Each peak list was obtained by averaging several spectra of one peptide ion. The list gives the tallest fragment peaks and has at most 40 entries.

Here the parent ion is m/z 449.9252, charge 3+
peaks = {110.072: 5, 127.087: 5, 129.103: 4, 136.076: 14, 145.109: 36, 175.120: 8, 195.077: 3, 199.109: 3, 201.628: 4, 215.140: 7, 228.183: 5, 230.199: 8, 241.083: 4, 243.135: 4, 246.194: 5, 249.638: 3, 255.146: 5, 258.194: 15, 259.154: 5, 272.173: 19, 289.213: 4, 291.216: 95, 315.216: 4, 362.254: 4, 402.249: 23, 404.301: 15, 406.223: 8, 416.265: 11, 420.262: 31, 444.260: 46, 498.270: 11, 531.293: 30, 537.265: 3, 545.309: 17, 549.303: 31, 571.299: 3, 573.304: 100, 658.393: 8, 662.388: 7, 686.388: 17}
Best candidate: (itraq4)-LGEEIIEEK(itraq4), 99%
Modified residues: an iTRAQ 4-plex tag on the N-terminus and an iTRAQ 4-plex tag on K9
Backbone bonds with an ion: 8 of 8
Order taken from the database: none
Fragment ions:
| m/z | ion |
|---|---|
| 145.109 | cleaved tag |
| 201.628 | y2-H2O++ |
| 215.140 | internal EI-CO |
| 230.199 | a1 |
| 243.135 | internal EI |
| 258.194 | b1 |
| 291.216 | y1 |
| 315.216 | b2 |
| 402.249 | y2-H2O |
| 416.265 | a3 |
| 420.262 | y2 |
| 444.260 | b3 |
| 531.293 | y3-H2O |
| 545.309 | a4 |
| 549.303 | y3 |
| 573.304 | b4 |
| 658.393 | a5 |
| 662.388 | y4 |
| 686.388 | b5 |

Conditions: The sample is from Plasmodium falciparum. MS/MS fragmentation: HCD.